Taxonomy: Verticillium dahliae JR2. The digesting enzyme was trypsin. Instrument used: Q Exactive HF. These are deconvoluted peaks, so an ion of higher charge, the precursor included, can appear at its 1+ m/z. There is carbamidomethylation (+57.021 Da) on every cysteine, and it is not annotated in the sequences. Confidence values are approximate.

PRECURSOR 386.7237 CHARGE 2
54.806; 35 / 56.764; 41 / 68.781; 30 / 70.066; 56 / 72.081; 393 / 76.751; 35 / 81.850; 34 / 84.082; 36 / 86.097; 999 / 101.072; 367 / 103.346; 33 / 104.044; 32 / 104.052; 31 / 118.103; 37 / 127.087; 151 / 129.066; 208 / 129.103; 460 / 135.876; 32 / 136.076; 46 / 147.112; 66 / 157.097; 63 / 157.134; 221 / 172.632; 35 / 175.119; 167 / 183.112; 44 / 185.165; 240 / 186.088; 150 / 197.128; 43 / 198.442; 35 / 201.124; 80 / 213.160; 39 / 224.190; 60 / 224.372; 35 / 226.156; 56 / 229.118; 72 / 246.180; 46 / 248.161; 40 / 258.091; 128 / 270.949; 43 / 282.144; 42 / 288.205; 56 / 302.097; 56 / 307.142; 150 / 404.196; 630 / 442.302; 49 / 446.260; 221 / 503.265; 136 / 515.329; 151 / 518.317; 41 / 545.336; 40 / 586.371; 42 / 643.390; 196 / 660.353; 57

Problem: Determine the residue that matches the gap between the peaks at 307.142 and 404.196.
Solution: Peak-to-peak difference 97.054; matches proline (P), residue mass 97.053.

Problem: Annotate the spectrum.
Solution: [(70.066, "imm(P)"), (72.081, "imm(V)"), (84.082, "imm(K-NH3)"), (86.097, "imm(L/I)"), (129.103, "a2"), (147.112, "y1"), (157.097, "b2"), (185.165, "int(VI-CO)"), (197.128, "int(VP)"), (213.160, "int(VI)"), (258.091, "int(PC)"), (307.142, "y2"), (404.196, "y3"), (503.265, "y4")]

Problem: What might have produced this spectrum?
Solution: GVIVPCK
Certainty: 0.95

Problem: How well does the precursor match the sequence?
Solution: Referenced to the computed m/z of 386.7229, the error is +2.0 ppm.

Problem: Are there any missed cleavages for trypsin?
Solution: It has none.

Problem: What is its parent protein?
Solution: Biotin carboxylase (BJF96_g3229, A0AA44WMY0), residues 1191 to 1197 (other genes whose proteins hold it: 1).